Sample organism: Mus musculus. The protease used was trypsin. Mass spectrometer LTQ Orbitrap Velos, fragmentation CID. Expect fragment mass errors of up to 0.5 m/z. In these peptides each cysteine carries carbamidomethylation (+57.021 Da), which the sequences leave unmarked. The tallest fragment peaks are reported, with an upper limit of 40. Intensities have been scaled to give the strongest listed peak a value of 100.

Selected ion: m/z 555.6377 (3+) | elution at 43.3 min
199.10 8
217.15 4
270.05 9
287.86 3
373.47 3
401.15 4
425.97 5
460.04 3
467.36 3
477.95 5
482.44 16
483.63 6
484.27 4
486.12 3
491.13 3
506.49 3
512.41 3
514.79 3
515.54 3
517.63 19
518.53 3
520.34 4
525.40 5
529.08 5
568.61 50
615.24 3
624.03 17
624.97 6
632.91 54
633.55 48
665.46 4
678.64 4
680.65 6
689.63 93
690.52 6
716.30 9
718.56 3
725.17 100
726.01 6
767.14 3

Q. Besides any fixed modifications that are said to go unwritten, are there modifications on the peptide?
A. No, nothing to report.

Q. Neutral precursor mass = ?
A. 1663.891 Da, the result of (m/z minus 1.00728) times 3.

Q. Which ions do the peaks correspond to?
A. 665.46: y5; 425.97: y7++ +NA; 482.44: y8++ +L; 568.61: y10++ +TA; 632.91: y11++ +E; 689.63: y12++ +L; 725.17: y13++ +A; 217.15: b2 +DT; 401.15: b4 +AL; 520.34: y4-NH3; 624.03: y11-H2O++; 199.10: b2-H2O; 270.05: b3-H2O; 517.63: y14+++ or y9++; 716.30: y13-H2O++ or y13-NH3++

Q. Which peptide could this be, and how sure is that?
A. {"DTALETALNAKAYKR": "high"}